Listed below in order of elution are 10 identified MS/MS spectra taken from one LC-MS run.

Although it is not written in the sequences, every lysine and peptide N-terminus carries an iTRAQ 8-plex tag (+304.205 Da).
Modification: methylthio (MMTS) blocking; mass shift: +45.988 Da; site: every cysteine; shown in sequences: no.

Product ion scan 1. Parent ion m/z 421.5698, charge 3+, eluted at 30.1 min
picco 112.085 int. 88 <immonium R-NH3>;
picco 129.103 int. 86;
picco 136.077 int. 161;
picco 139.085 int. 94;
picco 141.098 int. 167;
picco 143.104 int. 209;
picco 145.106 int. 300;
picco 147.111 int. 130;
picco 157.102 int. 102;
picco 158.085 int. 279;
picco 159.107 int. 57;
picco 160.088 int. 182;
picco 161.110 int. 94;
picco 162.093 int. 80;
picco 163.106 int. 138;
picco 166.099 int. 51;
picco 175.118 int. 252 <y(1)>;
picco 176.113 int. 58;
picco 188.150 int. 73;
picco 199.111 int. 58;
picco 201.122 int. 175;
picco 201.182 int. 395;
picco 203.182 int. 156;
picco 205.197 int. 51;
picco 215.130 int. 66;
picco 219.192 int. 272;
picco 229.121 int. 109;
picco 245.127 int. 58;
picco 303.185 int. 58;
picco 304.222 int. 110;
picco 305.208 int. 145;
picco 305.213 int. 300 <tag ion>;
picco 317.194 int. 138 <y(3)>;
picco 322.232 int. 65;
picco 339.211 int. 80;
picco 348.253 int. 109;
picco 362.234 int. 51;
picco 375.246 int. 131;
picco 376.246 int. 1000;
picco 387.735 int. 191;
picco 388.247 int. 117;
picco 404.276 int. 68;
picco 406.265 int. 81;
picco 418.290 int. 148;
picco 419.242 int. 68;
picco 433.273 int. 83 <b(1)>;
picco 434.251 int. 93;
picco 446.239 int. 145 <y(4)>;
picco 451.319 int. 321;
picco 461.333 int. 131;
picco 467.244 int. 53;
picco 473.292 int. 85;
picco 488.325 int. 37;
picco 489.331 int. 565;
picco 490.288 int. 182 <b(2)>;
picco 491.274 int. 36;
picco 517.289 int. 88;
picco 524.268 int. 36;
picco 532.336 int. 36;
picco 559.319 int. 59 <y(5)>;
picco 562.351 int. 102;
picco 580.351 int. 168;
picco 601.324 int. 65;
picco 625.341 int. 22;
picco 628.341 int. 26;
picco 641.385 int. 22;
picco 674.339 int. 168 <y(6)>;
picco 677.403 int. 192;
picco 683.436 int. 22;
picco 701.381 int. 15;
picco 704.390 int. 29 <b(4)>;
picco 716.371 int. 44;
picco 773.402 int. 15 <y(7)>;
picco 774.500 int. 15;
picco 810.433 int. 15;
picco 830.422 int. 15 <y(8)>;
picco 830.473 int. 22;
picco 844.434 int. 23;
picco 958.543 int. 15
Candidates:
1. QGVDIEAAR, strong
Measured neutral mass: 1261.688 Da
Residues whose order the peaks leave open: none

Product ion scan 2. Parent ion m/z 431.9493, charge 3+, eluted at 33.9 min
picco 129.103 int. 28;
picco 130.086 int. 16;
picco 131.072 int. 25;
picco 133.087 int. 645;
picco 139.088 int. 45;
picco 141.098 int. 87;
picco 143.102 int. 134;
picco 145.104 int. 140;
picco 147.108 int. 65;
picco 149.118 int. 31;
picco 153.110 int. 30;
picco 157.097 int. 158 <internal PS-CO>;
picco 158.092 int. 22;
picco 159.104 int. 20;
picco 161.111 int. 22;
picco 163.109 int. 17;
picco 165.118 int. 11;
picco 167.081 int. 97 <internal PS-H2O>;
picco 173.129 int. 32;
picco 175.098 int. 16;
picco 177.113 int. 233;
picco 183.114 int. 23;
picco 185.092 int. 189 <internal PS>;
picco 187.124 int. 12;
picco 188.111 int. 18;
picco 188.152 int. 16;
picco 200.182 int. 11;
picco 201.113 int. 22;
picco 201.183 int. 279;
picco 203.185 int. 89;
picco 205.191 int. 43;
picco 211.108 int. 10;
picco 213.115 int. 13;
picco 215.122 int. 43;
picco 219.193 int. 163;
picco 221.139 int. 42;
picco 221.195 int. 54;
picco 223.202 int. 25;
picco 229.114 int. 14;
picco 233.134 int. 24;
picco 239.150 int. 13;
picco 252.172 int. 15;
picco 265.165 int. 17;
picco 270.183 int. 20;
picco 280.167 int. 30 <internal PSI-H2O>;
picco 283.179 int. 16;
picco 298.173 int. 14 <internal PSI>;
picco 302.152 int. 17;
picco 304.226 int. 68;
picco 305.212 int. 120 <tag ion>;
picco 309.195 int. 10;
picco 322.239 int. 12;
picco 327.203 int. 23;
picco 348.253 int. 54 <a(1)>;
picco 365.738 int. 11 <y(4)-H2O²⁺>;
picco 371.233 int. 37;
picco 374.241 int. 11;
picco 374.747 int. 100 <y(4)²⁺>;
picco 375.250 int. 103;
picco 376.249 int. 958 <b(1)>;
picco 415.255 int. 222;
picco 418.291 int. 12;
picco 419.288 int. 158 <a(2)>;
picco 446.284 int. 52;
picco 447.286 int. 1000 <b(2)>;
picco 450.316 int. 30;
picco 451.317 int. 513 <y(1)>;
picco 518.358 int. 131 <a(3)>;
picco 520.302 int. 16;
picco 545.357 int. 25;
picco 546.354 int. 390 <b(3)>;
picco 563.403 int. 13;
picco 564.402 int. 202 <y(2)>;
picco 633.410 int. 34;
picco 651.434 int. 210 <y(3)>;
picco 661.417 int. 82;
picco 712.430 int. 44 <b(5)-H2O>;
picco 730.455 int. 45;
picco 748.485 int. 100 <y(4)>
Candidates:
1. AAVPSIK, very strong
Measured neutral mass: 1292.826 Da
Residues whose order the peaks leave open: none

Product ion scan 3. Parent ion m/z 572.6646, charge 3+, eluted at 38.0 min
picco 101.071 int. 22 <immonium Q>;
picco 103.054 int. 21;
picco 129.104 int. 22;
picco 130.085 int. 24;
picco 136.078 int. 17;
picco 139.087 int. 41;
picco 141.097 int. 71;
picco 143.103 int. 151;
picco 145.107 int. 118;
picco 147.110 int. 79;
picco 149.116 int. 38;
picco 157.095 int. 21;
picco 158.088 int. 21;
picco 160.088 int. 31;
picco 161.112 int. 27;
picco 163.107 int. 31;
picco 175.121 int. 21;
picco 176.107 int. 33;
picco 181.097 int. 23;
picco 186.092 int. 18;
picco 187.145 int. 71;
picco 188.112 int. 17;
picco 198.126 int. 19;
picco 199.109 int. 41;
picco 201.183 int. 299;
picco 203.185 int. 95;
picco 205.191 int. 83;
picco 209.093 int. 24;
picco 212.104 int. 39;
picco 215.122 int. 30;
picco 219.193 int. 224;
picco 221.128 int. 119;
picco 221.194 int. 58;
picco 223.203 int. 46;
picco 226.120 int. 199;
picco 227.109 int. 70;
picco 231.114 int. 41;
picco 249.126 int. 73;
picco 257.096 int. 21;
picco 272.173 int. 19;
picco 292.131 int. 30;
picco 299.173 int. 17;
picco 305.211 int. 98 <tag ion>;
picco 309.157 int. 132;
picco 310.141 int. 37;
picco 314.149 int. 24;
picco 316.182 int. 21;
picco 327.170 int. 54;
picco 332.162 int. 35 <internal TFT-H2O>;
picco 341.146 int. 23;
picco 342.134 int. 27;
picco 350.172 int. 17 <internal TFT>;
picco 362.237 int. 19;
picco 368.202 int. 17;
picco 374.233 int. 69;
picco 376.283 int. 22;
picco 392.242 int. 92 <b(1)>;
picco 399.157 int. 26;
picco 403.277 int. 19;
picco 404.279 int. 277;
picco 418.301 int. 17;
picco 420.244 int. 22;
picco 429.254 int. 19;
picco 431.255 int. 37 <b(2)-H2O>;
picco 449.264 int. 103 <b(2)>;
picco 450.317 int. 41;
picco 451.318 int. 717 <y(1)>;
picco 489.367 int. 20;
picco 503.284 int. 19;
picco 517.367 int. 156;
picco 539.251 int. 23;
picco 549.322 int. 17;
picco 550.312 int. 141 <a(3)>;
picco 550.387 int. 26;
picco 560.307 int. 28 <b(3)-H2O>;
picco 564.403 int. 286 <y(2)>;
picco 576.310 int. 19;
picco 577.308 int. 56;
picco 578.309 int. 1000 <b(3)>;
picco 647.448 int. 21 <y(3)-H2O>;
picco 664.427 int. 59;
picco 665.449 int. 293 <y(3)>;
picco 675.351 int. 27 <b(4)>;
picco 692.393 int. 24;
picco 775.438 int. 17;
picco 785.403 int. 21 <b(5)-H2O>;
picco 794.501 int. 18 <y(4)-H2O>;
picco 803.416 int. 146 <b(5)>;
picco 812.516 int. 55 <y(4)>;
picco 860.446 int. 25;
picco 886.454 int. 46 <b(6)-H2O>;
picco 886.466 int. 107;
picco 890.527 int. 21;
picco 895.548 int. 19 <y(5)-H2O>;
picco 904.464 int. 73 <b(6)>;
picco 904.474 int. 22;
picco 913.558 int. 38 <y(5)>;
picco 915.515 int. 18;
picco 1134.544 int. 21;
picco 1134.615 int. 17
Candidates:
1. SGEPQTFTLK, very strong
Measured neutral mass: 1714.972 Da
Residues whose order the peaks leave open: none

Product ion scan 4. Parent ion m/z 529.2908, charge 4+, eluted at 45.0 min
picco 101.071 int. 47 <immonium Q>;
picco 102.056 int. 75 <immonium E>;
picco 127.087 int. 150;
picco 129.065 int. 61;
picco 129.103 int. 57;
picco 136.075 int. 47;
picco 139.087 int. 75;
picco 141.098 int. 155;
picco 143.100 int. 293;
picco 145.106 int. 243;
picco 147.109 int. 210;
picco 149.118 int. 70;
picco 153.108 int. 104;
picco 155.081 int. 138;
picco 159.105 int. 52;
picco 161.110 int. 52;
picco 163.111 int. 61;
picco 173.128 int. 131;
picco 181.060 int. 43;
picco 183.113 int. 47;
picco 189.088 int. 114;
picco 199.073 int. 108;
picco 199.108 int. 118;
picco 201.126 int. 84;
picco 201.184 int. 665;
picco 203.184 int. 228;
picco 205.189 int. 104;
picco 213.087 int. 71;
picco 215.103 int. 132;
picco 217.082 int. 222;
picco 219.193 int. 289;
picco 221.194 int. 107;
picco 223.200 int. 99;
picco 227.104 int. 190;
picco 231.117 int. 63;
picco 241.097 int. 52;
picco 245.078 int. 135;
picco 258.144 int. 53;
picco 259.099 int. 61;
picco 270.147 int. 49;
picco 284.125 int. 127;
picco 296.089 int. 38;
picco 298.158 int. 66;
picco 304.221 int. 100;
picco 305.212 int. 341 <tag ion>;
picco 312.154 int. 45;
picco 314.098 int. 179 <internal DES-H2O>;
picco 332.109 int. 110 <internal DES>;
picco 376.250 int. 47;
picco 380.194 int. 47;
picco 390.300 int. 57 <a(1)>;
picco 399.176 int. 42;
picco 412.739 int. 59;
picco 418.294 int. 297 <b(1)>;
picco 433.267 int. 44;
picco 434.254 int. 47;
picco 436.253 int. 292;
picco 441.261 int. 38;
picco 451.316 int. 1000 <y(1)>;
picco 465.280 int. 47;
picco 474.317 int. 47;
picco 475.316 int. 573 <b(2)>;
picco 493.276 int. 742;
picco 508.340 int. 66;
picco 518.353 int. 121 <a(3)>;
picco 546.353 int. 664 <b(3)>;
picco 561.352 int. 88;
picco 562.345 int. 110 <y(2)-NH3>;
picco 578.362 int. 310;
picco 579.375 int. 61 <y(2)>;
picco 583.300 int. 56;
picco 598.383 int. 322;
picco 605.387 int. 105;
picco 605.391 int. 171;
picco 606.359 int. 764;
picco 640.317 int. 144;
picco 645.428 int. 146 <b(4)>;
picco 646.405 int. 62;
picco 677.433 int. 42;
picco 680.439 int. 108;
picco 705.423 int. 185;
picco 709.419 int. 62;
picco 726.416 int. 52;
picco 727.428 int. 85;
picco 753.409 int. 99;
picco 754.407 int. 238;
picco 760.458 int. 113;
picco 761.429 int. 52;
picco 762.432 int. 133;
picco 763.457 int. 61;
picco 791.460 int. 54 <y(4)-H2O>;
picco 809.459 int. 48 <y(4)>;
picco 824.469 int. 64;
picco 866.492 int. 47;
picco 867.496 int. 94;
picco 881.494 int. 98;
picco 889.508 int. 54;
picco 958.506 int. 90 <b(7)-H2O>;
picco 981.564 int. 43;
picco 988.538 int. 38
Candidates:
1. LGAVDESLSEETQK, very strong
Measured neutral mass: 2113.134 Da
Residues whose order the peaks leave open: D5-E10, E11-T12

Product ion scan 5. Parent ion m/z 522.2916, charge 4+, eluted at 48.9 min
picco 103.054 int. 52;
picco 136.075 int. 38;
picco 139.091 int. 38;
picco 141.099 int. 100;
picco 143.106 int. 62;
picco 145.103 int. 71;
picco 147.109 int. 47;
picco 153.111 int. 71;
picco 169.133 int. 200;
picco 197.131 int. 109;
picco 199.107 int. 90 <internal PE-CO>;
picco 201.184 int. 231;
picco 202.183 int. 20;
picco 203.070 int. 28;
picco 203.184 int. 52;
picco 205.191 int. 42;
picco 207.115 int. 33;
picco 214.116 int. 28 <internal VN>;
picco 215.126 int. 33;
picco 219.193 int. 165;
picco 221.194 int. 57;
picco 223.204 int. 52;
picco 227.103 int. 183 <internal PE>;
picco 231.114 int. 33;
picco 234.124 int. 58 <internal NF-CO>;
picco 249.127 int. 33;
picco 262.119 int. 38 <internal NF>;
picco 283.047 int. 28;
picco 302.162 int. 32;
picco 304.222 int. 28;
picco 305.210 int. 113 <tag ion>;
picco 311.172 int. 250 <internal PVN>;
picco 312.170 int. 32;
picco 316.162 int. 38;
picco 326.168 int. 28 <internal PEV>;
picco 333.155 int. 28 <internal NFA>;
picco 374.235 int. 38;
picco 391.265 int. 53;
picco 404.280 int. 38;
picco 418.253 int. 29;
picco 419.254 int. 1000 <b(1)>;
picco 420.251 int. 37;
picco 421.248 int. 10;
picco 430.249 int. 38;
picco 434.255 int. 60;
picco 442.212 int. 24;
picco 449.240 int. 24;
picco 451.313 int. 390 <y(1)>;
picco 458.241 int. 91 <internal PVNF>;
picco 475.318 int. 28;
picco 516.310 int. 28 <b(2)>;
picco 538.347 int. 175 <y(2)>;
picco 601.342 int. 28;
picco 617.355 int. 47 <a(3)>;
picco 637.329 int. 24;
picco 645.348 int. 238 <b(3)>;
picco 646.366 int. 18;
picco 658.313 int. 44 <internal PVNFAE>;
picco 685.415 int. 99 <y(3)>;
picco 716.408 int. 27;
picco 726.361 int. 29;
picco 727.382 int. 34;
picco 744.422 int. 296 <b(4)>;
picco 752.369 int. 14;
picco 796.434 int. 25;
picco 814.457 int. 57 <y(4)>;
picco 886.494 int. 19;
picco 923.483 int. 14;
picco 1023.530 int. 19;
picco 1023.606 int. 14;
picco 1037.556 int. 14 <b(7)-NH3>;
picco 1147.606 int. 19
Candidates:
1. NPEVPVNFAEFSK, very strong
Measured neutral mass: 2085.137 Da
Residues whose order the peaks leave open: P5-A9

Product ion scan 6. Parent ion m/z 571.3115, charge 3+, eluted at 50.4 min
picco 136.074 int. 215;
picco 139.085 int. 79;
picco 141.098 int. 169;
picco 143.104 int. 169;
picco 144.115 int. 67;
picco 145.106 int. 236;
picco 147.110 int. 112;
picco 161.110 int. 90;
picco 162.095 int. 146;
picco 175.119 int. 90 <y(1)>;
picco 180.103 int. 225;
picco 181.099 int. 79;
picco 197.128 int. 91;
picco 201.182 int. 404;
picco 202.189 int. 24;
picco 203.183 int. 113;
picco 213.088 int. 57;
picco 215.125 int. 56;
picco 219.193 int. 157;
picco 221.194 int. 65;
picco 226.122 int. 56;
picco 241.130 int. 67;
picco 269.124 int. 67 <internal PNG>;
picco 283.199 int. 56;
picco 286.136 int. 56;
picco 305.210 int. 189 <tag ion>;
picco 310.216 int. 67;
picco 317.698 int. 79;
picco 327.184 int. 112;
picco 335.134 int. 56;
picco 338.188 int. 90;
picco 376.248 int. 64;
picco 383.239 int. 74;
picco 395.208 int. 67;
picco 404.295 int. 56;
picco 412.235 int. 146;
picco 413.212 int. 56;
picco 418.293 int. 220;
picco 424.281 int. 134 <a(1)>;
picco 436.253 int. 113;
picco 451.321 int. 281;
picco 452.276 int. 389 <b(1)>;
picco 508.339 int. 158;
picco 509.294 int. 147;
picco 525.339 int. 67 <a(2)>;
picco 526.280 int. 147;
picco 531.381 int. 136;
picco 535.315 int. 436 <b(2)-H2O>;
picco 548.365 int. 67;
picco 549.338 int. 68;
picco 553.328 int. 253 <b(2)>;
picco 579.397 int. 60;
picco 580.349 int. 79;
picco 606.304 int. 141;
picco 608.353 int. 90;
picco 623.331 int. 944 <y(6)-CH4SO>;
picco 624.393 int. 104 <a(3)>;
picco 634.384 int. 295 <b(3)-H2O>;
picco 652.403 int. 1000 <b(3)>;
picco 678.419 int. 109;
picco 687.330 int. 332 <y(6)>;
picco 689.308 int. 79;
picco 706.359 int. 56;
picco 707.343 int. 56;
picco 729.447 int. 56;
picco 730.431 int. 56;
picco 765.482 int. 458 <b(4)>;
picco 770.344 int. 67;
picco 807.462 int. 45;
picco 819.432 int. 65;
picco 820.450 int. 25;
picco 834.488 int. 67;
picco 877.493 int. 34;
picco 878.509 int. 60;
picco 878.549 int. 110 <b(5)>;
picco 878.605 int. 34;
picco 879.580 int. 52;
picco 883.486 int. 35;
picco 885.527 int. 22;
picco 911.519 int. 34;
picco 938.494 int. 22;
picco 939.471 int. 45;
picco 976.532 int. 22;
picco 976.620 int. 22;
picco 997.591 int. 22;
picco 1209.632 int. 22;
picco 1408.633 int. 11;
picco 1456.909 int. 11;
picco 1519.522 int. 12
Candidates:
1. FTVLLM[+15.9949]PNGPM[+15.9949]R, very strong
Measured neutral mass: 1710.913 Da
Residues whose order the peaks leave open: P7-M11

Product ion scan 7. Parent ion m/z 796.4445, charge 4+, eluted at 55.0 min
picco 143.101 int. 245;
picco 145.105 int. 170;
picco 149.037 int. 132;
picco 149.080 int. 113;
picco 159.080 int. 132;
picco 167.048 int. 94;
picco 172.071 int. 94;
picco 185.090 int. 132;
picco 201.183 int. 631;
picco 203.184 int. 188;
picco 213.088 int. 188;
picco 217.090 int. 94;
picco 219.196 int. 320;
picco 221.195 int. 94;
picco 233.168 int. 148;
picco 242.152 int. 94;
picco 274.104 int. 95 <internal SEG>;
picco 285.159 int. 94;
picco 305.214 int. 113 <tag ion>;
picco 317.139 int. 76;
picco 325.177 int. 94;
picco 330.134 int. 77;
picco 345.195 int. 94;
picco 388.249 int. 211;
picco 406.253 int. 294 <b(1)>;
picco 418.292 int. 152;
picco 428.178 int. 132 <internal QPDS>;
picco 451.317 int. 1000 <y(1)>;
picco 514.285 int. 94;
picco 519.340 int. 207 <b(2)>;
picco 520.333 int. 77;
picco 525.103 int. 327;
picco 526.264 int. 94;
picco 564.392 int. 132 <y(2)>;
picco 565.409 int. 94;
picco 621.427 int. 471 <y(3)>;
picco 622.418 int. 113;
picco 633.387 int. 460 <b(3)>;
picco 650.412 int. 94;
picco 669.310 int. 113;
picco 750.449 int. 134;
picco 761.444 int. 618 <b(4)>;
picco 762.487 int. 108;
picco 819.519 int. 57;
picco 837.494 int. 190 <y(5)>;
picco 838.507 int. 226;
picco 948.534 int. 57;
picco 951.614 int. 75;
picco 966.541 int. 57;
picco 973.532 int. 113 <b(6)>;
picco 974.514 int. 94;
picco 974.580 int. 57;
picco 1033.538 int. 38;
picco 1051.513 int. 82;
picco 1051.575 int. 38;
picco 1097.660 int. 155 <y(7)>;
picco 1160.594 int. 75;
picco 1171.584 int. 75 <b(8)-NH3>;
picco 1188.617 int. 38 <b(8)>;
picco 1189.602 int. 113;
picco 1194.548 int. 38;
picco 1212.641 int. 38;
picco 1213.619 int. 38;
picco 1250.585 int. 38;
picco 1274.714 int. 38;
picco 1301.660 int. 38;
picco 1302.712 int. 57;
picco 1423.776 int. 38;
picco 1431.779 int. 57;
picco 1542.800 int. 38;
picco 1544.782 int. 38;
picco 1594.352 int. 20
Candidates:
1. TLNQPDSQLQLTTGNGLFLSEGLK, strong
Measured neutral mass: 3181.749 Da
Residues whose order the peaks leave open: P5-D6, S7-Q8, L9-L17, F18-L19, S20-E21

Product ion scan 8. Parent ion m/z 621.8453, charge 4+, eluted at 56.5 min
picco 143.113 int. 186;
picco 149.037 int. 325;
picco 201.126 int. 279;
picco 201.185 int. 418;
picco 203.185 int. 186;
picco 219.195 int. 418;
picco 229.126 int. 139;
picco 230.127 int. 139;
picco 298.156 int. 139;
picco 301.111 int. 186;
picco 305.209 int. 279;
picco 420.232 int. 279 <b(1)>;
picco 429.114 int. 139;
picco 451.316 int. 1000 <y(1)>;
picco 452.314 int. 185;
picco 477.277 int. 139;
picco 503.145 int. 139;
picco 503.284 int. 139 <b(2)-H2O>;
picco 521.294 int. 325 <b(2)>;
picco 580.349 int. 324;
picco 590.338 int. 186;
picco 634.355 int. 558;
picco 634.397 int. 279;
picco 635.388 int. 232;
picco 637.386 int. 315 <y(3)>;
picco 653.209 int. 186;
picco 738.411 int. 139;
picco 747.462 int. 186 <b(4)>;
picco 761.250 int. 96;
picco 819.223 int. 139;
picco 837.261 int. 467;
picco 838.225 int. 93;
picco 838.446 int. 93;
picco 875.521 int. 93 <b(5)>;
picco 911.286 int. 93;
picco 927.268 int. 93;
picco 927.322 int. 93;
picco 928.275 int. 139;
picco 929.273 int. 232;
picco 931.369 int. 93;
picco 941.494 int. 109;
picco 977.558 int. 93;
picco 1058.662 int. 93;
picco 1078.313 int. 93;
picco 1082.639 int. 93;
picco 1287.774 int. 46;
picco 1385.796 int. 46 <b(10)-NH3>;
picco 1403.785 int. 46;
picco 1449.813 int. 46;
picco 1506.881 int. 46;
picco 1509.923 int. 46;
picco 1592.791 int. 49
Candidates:
1. DTILQTVDLVSQETGEK, strong
Measured neutral mass: 2483.352 Da
Residues whose order the peaks leave open: T6-T14, G15-E16

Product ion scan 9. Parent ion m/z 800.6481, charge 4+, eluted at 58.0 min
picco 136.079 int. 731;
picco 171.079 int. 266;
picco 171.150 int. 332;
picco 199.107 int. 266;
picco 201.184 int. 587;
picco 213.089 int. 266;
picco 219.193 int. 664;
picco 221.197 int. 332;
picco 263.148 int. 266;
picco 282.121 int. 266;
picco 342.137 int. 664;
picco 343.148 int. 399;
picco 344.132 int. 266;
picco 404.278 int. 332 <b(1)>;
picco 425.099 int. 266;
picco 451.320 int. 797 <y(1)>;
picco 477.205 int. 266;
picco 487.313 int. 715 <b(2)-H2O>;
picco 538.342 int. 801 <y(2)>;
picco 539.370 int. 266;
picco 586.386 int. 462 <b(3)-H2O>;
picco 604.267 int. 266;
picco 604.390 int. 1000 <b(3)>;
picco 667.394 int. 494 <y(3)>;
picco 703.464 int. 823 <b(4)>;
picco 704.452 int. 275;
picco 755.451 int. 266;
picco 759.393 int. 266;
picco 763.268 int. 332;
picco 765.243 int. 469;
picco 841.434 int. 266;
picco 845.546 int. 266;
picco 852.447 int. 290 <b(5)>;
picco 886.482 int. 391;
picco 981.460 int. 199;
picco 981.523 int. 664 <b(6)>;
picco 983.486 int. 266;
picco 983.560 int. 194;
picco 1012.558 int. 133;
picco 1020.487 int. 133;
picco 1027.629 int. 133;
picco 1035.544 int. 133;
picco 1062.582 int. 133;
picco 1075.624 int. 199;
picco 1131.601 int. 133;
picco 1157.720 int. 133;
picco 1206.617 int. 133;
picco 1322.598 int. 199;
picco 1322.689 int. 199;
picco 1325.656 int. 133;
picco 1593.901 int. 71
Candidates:
1. VTVVCEPEDYVVVSTEMQSSESK, strong
Measured neutral mass: 3198.563 Da
Residues whose order the peaks leave open: T2-V3, P7-S20

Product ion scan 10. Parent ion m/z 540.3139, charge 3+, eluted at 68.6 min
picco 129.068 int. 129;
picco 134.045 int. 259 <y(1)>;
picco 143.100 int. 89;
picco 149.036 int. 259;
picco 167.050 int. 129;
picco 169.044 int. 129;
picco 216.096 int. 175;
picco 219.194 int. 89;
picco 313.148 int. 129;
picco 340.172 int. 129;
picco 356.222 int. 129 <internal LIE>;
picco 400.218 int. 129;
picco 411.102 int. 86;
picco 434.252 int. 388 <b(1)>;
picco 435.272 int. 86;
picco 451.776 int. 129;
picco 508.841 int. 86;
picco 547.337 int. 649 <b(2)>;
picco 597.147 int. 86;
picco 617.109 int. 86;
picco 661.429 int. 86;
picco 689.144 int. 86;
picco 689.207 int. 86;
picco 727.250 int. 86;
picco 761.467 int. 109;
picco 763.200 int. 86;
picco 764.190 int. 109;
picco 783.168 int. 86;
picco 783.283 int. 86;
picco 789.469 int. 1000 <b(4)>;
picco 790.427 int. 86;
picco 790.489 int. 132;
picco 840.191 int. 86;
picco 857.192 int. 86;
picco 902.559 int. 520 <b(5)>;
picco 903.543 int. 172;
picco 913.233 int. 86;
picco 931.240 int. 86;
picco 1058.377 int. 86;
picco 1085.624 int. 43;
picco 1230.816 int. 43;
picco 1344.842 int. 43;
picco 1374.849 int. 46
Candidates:
1. ELIEIISGAAALD, strong
Measured neutral mass: 1617.920 Da
Residues whose order the peaks leave open: I3-E4, I6-L12

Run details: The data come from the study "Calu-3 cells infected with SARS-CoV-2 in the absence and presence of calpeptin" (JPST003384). organism=Homo sapiens. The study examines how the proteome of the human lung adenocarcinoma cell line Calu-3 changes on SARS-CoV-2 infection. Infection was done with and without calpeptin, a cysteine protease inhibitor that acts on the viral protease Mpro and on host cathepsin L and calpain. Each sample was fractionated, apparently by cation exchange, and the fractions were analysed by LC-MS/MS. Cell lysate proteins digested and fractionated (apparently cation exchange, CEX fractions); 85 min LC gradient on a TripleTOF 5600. Recorded for this sample: strain: Calu-3; material: cells. Digestion protease: trypsin. MS instrument: TripleTOF 5600.